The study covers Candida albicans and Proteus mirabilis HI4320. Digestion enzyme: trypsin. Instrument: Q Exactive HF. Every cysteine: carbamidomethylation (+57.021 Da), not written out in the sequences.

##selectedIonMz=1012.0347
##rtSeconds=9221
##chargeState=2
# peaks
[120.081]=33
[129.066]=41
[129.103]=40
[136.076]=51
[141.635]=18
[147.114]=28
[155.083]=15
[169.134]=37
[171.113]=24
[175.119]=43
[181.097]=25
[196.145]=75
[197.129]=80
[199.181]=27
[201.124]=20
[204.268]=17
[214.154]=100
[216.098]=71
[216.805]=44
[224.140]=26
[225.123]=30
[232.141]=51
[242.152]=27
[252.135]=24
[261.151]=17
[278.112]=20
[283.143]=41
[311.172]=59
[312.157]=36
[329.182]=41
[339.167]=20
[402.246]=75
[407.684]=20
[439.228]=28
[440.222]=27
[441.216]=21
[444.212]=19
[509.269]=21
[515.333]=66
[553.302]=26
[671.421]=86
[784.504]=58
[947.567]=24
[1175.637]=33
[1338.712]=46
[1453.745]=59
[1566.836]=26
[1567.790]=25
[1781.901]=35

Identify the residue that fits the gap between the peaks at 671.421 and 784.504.
Subtraction gives 113.083, which matches the residue mass of leucine or isoleucine (L/I) (113.084).

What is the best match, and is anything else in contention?
QISQLDYNNYLGVIGIGR
Probability: 99%

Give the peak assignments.
Y immonium	136.076
int. LG	171.113
y1	175.119
int. IS	201.124
a2	214.154
int. SQ	216.098
b2-H2O	224.140
b2-NH3	225.123
y2	232.141
b2	242.152
int. YN	278.112
b3-H2O	311.172
b3-NH3	312.157
b3	329.182
y4	402.246
b4-H2O	439.228
int. SQLD	444.212
y5	515.333
b5-NH3	553.302
y7	671.421
y8	784.504
y9	947.567
y12	1338.712
y13	1453.745
y14	1566.836
y16	1781.901

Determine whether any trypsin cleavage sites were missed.
Zero.